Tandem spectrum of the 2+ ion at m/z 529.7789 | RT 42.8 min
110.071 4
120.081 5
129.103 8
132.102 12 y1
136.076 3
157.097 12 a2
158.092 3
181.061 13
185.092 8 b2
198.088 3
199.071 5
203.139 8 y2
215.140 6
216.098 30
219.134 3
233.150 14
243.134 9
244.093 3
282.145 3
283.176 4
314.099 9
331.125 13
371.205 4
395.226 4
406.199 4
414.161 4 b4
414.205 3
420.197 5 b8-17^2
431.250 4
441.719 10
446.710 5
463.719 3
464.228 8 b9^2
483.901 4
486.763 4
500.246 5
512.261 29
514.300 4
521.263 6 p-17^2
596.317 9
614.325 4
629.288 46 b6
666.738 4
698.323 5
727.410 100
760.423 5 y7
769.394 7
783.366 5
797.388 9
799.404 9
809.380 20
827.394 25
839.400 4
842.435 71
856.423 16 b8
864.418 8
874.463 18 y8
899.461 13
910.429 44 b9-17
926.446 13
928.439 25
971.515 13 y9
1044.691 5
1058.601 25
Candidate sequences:
1. SPNDKSINAL [99%]
Mods: none | Elemental formula: C44H75N13O17 | Theoretical neutral mass: 1057.5404 Da | Precursor mass error: +2.7 ppm | Neutral mass: 1057.543 Da

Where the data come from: The sample was prepared from Homo sapiens. Sample conditions: material: primary tumor tissue (colon); clinical group: mucinous adenocarcinoma; extract: HLA class I peptides (W6/32 immunoprecipitation). Data were acquired on peptides that had not been treated with a protease. Spectrometer: Orbitrap Ascend.